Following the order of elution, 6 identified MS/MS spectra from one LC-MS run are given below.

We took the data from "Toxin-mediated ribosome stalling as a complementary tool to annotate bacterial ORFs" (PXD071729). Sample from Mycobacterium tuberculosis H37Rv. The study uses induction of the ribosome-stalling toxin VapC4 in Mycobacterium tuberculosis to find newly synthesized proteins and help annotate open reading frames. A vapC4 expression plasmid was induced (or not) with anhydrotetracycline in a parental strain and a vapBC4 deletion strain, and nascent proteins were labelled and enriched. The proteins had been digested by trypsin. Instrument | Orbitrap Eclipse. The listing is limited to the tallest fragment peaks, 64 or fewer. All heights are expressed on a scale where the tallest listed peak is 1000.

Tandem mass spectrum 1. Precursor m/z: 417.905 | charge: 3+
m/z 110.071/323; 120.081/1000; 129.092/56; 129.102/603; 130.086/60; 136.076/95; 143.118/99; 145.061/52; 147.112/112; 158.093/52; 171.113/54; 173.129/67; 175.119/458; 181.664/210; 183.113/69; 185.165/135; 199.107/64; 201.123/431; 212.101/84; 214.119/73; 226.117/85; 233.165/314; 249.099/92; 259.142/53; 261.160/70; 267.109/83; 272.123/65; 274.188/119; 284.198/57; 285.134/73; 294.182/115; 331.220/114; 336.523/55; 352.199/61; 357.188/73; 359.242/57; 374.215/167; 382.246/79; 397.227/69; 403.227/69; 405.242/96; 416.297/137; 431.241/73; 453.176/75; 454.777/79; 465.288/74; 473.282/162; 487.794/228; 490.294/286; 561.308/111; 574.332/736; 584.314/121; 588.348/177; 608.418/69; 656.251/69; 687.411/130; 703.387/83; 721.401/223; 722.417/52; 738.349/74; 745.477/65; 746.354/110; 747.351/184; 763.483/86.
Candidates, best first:
- DGVAVILHDRR at M+1: confident
PTMs: none | Observed mass: 1250.693 Da (M+1 peak)
Marked peaks:
m/z 110.071/323 = H immonium; 120.081/1000 = unassigned; 129.092/56 = unassigned; 129.102/603 = unassigned; 130.086/60 = unassigned; 136.076/95 = unassigned; 143.118/99 = unassigned; 145.061/52 = a2+; 147.112/112 = unassigned; 158.093/52 = y1-NH3+; 171.113/54 = unassigned; 173.129/67 = unassigned; 175.119/458 = y1+; 181.664/210 = unassigned; 183.113/69 = unassigned; 185.165/135 = unassigned; 199.107/64 = unassigned; 201.123/431 = unassigned; 212.101/84 = unassigned; 214.119/73 = unassigned; 226.117/85 = unassigned; 233.165/314 = unassigned; 249.099/92 = unassigned; 259.142/53 = unassigned; 261.160/70 = unassigned; 267.109/83 = unassigned; 272.123/65 = b3+; 274.188/119 = unassigned; 284.198/57 = unassigned; 285.134/73 = unassigned; 294.182/115 = unassigned; 331.220/114 = y2+; 336.523/55 = unassigned; 352.199/61 = unassigned; 357.188/73 = unassigned; 359.242/57 = unassigned; 374.215/167 = unassigned; 382.246/79 = unassigned; 397.227/69 = unassigned; 403.227/69 = b8++; 405.242/96 = y6++; 416.297/137 = unassigned; 431.241/73 = unassigned; 453.176/75 = unassigned; 454.777/79 = y7++; 465.288/74 = unassigned; 473.282/162 = unassigned; 487.794/228 = unassigned; 490.294/286 = y8++; 561.308/111 = unassigned; 574.332/736 = unassigned; 584.314/121 = unassigned; 588.348/177 = unassigned; 608.418/69 = unassigned; 656.251/69 = unassigned; 687.411/130 = unassigned; 703.387/83 = unassigned; 721.401/223 = unassigned; 722.417/52 = unassigned; 738.349/74 = unassigned; 745.477/65 = unassigned; 746.354/110 = unassigned; 747.351/184 = unassigned; 763.483/86 = unassigned.

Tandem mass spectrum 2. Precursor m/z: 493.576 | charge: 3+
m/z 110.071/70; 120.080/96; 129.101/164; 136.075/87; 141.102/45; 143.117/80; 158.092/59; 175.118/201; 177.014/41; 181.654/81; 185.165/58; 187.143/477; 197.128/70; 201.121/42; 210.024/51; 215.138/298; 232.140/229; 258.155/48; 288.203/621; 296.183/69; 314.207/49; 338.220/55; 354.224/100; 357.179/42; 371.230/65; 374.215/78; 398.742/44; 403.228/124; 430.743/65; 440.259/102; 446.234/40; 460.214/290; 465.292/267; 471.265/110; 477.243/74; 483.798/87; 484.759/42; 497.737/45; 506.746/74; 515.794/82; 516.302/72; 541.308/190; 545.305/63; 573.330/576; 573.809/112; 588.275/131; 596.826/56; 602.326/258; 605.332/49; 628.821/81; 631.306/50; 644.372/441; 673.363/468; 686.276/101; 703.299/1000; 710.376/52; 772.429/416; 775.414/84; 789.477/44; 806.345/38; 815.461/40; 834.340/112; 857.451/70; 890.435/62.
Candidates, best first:
- RTSDQDMAGLDLR at M+1: confident
PTMs: none | Observed mass: 1477.706 Da (M+1 peak)
Marked peaks:
m/z 110.071/70 = unassigned; 120.080/96 = unassigned; 129.101/164 = unassigned; 136.075/87 = unassigned; 141.102/45 = unassigned; 143.117/80 = unassigned; 158.092/59 = y1-NH3+; 175.118/201 = y1+; 177.014/41 = unassigned; 181.654/81 = unassigned; 185.165/58 = unassigned; 187.143/477 = unassigned; 197.128/70 = unassigned; 201.121/42 = unassigned; 210.024/51 = unassigned; 215.138/298 = unassigned; 232.140/229 = unassigned; 258.155/48 = b2+; 288.203/621 = y2+; 296.183/69 = unassigned; 314.207/49 = unassigned; 338.220/55 = unassigned; 354.224/100 = unassigned; 357.179/42 = internal AGLD; 371.230/65 = unassigned; 374.215/78 = unassigned; 398.742/44 = unassigned; 403.228/124 = y3+; 430.743/65 = unassigned; 440.259/102 = unassigned; 446.234/40 = unassigned; 460.214/290 = b4+; 465.292/267 = unassigned; 471.265/110 = unassigned; 477.243/74 = unassigned; 483.798/87 = unassigned; 484.759/42 = unassigned; 497.737/45 = unassigned; 506.746/74 = unassigned; 515.794/82 = unassigned; 516.302/72 = unassigned; 541.308/190 = unassigned; 545.305/63 = unassigned; 573.330/576 = y5+; 573.809/112 = unassigned; 588.275/131 = b5+; 596.826/56 = unassigned; 602.326/258 = unassigned; 605.332/49 = unassigned; 628.821/81 = unassigned; 631.306/50 = unassigned; 644.372/441 = y6+; 673.363/468 = unassigned; 686.276/101 = b6-NH3+; 703.299/1000 = b6+; 710.376/52 = unassigned; 772.429/416 = unassigned; 775.414/84 = y7+; 789.477/44 = unassigned; 806.345/38 = a7+; 815.461/40 = unassigned; 834.340/112 = b7+; 857.451/70 = unassigned; 890.435/62 = y8+.

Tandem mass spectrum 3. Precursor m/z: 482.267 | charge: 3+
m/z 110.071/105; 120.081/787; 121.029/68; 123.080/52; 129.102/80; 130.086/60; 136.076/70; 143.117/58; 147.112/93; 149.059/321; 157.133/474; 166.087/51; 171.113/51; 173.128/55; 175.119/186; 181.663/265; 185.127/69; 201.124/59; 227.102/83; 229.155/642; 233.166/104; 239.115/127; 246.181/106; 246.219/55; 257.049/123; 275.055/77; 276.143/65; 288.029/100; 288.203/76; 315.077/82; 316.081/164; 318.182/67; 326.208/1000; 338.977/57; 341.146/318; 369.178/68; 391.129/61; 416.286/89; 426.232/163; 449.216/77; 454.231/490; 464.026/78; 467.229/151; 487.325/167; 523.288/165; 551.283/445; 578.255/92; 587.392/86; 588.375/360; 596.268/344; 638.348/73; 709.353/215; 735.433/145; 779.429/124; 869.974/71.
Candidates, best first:
- HTVEELFTAGLVK at M+1: confident
PTMs: none | Observed mass: 1443.779 Da (M+1 peak)
Marked peaks:
m/z 110.071/105 = H immonium; 120.081/787 = F immonium; 121.029/68 = unassigned; 123.080/52 = unassigned; 129.102/80 = y1-H2O+; 130.086/60 = y1-NH3+; 136.076/70 = unassigned; 143.117/58 = unassigned; 147.112/93 = y1+; 149.059/321 = unassigned; 157.133/474 = unassigned; 166.087/51 = unassigned; 171.113/51 = unassigned; 173.128/55 = unassigned; 175.119/186 = unassigned; 181.663/265 = unassigned; 185.127/69 = unassigned; 201.124/59 = unassigned; 227.102/83 = unassigned; 229.155/642 = y2-NH3+; 233.166/104 = unassigned; 239.115/127 = b2+; 246.181/106 = y2+; 246.219/55 = unassigned; 257.049/123 = unassigned; 275.055/77 = unassigned; 276.143/65 = unassigned; 288.029/100 = unassigned; 288.203/76 = unassigned; 315.077/82 = unassigned; 316.081/164 = unassigned; 318.182/67 = unassigned; 326.208/1000 = unassigned; 338.977/57 = unassigned; 341.146/318 = unassigned; 369.178/68 = unassigned; 391.129/61 = unassigned; 416.286/89 = y4+; 426.232/163 = unassigned; 449.216/77 = b4-H2O+; 454.231/490 = unassigned; 464.026/78 = unassigned; 467.229/151 = b4+; 487.325/167 = y5+; 523.288/165 = unassigned; 551.283/445 = unassigned; 578.255/92 = b5-H2O+; 587.392/86 = unassigned; 588.375/360 = y6+; 596.268/344 = b5+; 638.348/73 = unassigned; 709.353/215 = b6+; 735.433/145 = y7+; 779.429/124 = unassigned; 869.974/71 = unassigned.

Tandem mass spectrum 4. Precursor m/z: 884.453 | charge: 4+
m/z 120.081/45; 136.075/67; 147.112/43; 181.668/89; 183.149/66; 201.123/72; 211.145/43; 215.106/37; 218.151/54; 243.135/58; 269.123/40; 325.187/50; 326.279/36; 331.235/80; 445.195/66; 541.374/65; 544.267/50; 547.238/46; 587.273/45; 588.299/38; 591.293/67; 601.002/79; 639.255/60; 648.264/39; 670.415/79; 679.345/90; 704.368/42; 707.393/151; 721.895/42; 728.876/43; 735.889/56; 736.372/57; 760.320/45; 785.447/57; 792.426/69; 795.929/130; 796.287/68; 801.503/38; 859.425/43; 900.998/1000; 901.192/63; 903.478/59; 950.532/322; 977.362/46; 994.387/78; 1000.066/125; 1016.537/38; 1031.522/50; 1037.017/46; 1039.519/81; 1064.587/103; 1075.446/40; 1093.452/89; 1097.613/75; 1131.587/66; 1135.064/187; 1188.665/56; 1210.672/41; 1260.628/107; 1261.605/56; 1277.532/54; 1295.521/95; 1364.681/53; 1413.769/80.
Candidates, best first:
- QPDGGWGEYVSDLEVVPIGGEHIQAIDEPIIAK at M+3: fairly confident
PTMs: none | Observed mass: 3533.783 Da (M+3 peak)
Marked peaks:
m/z 120.081/45 = unassigned; 136.075/67 = Y immonium; 147.112/43 = y1+; 181.668/89 = unassigned; 183.149/66 = internal PI-CO; 201.123/72 = y2-NH3+; 211.145/43 = internal PI; 215.106/37 = unassigned; 218.151/54 = y2+; 243.135/58 = internal LE; 269.123/40 = unassigned; 325.187/50 = internal PIGG; 326.279/36 = unassigned; 331.235/80 = y3+; 445.195/66 = internal SDLE; 541.374/65 = y5+; 544.267/50 = unassigned; 547.238/46 = unassigned; 587.273/45 = unassigned; 588.299/38 = unassigned; 591.293/67 = internal PIGGEH; 601.002/79 = y17+++; 639.255/60 = unassigned; 648.264/39 = unassigned; 670.415/79 = y6+; 679.345/90 = unassigned; 704.368/42 = unassigned; 707.393/151 = unassigned; 721.895/42 = unassigned; 728.876/43 = unassigned; 735.889/56 = unassigned; 736.372/57 = unassigned; 760.320/45 = unassigned; 785.447/57 = y7+; 792.426/69 = unassigned; 795.929/130 = y15++; 796.287/68 = unassigned; 801.503/38 = unassigned; 859.425/43 = unassigned; 900.998/1000 = y17++; 901.192/63 = unassigned; 903.478/59 = unassigned; 950.532/322 = y18++; 977.362/46 = unassigned; 994.387/78 = unassigned; 1000.066/125 = y19++; 1016.537/38 = unassigned; 1031.522/50 = unassigned; 1037.017/46 = unassigned; 1039.519/81 = unassigned; 1064.587/103 = y20++; 1075.446/40 = unassigned; 1093.452/89 = unassigned; 1097.613/75 = y10+; 1131.587/66 = unassigned; 1135.064/187 = unassigned; 1188.665/56 = unassigned; 1210.672/41 = unassigned; 1260.628/107 = unassigned; 1261.605/56 = unassigned; 1277.532/54 = unassigned; 1295.521/95 = unassigned; 1364.681/53 = unassigned; 1413.769/80 = unassigned.

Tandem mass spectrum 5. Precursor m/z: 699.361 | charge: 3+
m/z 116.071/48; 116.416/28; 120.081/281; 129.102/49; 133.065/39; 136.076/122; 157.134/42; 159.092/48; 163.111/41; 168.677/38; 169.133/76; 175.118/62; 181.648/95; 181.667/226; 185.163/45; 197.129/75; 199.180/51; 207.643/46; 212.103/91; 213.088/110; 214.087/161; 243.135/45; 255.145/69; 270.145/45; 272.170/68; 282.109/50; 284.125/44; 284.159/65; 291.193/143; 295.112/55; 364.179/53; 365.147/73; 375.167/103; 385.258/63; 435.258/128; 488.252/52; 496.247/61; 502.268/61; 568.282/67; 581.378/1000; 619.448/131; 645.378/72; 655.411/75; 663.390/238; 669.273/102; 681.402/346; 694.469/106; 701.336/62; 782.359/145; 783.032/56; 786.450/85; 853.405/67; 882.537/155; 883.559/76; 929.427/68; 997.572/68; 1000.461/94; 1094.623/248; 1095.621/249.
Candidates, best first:
- FM(ox)PNYLFAPDSTLPVIPR at M+2: confident
PTMs: oxidation on M2 | Observed mass: 2095.061 Da (M+2 peak)
Marked peaks:
m/z 116.071/48 = unassigned; 116.416/28 = unassigned; 120.081/281 = F immonium; 129.102/49 = unassigned; 133.065/39 = unassigned; 136.076/122 = Y immonium; 157.134/42 = unassigned; 159.092/48 = unassigned; 163.111/41 = unassigned; 168.677/38 = unassigned; 169.133/76 = internal PV-CO; 175.118/62 = y1+; 181.648/95 = unassigned; 181.667/226 = unassigned; 185.163/45 = unassigned; 197.129/75 = internal PV; 199.180/51 = unassigned; 207.643/46 = unassigned; 212.103/91 = internal PN; 213.088/110 = internal PD; 214.087/161 = unassigned; 243.135/45 = unassigned; 255.145/69 = y2-NH3+; 270.145/45 = unassigned; 272.170/68 = y2+; 282.109/50 = unassigned; 284.125/44 = internal APD; 284.159/65 = unassigned; 291.193/143 = y5++; 295.112/55 = b2+; 364.179/53 = unassigned; 365.147/73 = unassigned; 375.167/103 = internal PNY; 385.258/63 = y3+; 435.258/128 = unassigned; 488.252/52 = internal PNYL; 496.247/61 = unassigned; 502.268/61 = unassigned; 568.282/67 = unassigned; 581.378/1000 = y5+; 619.448/131 = unassigned; 645.378/72 = unassigned; 655.411/75 = unassigned; 663.390/238 = unassigned; 669.273/102 = b5+; 681.402/346 = unassigned; 694.469/106 = y6+; 701.336/62 = unassigned; 782.359/145 = b6+; 783.032/56 = unassigned; 786.450/85 = unassigned; 853.405/67 = unassigned; 882.537/155 = y8+; 883.559/76 = unassigned; 929.427/68 = b7+; 997.572/68 = y9+; 1000.461/94 = b8+; 1094.623/248 = y10+; 1095.621/249 = y10+ isotope.

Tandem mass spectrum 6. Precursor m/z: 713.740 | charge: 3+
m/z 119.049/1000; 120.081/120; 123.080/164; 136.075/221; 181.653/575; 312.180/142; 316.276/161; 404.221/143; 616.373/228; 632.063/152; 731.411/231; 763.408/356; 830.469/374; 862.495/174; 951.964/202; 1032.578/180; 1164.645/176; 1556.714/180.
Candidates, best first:
- HVLVANEVLGYIVDIVGATR at M+1: fairly confident
PTMs: none | Observed mass: 2138.198 Da (M+1 peak)
Marked peaks:
m/z 119.049/1000 = unassigned; 120.081/120 = unassigned; 123.080/164 = unassigned; 136.075/221 = Y immonium; 181.653/575 = unassigned; 312.180/142 = unassigned; 316.276/161 = unassigned; 404.221/143 = y4+; 616.373/228 = y6+; 632.063/152 = unassigned; 731.411/231 = y7+; 763.408/356 = b7+; 830.469/374 = y8+; 862.495/174 = unassigned; 951.964/202 = unassigned; 1032.578/180 = b10+; 1164.645/176 = unassigned; 1556.714/180 = unassigned.